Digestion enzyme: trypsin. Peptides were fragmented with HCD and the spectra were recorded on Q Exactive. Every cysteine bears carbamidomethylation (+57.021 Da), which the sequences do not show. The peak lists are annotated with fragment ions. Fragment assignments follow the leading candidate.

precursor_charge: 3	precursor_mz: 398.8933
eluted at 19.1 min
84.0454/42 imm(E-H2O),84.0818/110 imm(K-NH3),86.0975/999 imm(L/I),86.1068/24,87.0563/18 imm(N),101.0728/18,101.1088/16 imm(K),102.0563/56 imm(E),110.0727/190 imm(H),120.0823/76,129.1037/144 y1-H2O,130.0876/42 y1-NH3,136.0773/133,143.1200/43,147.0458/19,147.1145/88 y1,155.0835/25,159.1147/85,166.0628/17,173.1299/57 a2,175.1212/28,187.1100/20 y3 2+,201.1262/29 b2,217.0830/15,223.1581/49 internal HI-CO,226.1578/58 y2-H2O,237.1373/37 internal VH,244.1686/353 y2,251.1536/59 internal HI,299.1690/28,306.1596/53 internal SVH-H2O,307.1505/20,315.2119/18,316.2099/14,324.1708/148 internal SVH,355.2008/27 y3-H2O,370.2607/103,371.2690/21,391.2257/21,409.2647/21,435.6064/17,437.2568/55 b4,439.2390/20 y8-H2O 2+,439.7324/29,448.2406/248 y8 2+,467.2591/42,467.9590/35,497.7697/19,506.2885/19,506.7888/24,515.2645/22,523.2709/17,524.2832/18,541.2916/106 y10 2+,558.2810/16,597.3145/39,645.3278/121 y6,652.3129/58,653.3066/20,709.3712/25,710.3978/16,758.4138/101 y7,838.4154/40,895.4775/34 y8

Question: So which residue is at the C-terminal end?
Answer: Lysine [K].

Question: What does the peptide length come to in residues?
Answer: Peptide length = 11 residues.

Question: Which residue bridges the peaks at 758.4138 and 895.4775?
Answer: The separation is 137.0637, consistent with histidine (H) at residue mass 137.0589.

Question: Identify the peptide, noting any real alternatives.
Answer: ISVHISNAEPK
Match probability: 99%